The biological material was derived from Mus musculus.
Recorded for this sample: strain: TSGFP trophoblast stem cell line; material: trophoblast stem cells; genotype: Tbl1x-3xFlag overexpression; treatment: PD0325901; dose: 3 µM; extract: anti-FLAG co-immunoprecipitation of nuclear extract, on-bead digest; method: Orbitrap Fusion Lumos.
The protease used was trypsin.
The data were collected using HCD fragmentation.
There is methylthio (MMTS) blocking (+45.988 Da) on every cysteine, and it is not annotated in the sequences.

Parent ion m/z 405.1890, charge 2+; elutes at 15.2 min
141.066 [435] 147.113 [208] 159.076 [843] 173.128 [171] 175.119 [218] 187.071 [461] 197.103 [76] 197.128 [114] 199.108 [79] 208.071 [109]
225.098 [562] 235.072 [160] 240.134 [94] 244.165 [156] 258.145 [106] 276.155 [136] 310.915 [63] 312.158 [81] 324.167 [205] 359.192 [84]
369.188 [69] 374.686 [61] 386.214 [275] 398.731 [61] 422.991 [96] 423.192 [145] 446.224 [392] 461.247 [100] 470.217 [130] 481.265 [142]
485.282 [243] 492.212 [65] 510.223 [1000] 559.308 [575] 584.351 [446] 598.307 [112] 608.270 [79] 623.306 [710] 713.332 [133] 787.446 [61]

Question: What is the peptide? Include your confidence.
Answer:
1) GEISM[Oxidation]EK (0.99)

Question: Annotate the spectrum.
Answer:
- y1, 147.113
- a2, 159.076
- b2, 187.071
- y2-H2O, 258.145
- y2, 276.155
- y5 2+, 312.158
- y3-CH4SO, 359.192
- y3, 423.192
- y4-CH4SO, 446.224
- y4-H2O, 492.212
- y4, 510.223
- y5-CH4SO, 559.308
- y5, 623.306

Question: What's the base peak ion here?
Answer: It is y4 at m/z 510.223: the last 4 residues (SMEK), charge 1+.

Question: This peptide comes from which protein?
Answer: Microfibrillar-associated protein 1A (Mfap1a, C0HKD8), residues 27 to 33.

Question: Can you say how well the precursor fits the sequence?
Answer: Taking 405.1891 as the calculated m/z, the error equals -0.3 ppm.

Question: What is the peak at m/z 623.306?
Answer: The ion at m/z 623.306 is y5, corresponding to the last 5 residues (ISMEK), charge 1+.